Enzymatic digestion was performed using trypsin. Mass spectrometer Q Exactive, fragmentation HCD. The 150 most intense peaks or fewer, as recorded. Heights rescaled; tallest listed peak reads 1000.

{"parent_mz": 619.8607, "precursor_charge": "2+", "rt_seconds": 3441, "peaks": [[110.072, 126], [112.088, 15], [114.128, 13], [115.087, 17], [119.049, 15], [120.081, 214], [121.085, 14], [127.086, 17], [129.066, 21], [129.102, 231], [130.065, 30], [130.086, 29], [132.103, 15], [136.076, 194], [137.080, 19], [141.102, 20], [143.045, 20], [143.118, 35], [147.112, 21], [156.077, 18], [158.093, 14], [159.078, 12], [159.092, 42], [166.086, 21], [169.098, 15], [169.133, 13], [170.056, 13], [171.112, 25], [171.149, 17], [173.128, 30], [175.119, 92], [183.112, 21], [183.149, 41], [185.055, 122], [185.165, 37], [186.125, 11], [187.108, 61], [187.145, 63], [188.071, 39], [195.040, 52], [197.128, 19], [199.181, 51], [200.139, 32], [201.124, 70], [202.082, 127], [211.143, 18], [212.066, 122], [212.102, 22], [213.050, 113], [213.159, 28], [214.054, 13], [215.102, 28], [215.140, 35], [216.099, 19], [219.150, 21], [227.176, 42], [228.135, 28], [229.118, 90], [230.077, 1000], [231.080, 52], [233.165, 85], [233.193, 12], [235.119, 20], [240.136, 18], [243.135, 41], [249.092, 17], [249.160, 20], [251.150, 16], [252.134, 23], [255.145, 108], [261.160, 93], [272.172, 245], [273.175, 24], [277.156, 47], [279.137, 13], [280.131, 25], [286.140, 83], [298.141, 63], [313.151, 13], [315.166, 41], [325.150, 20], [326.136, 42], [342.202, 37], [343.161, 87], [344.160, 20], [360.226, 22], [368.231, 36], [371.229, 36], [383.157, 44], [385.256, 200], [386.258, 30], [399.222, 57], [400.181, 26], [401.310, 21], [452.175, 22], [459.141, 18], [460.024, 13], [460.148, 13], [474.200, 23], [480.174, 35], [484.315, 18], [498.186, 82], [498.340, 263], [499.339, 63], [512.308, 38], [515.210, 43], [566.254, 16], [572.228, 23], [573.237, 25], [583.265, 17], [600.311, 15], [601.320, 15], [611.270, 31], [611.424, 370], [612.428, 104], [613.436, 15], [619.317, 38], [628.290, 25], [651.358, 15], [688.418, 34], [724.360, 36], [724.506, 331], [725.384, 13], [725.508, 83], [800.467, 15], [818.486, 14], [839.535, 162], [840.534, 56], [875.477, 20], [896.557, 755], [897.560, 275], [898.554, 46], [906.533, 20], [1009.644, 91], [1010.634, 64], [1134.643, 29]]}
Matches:
#1 DNIGDIIILPR (near certain, 99%)
Elemental formula: C55H95N15O17 | Theoretical neutral mass: 1237.7030 Da | Share of listed intensity explained: 66% | Backbone bonds with an ion: 9 of 10 | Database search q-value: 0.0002 | Order not shown by the fragments: D1-N2
Ion assignments:
mz,ion
175.119,y1
272.172,y2
385.256,y3
498.340,y4
611.424,y5
724.506,y6
839.535,y7
896.557,y8
1009.644,y9
230.077,b2
343.161,b3
400.181,b4
515.210,b5
628.290,b6
158.093,y1-NH3
255.145,y2-NH3
368.231,y3-NH3
212.066,b2-H2O
213.050,b2-NH3
325.150,b3-H2O
326.136,b3-NH3
383.157,b4-NH3
498.186,b5-NH3
611.270,b6-NH3
202.082,a2
315.166,a3
143.118,int(IG-CO)
171.112,int(IG)
183.149,int(LP-CO)
199.181,int(II-CO)
200.139,int(NI-CO)
201.124,int(DI-CO)
211.143,int(LP)
227.176,int(II)
228.135,int(NI)
229.118,int(DI)
286.140,int(IGD)
342.202,int(DII)
399.222,int(IGDI)
112.088,imm. R-NH3
214.054,b2-NH3 M+1
231.080,b2 M+1
273.175,y2 M+1
344.160,b3 M+1
386.258,y3 M+1
499.339,y4 M+1
612.428,y5 M+1
613.436,y5 M+2
725.508,y6 M+1
840.534,y7 M+1
897.560,y8 M+1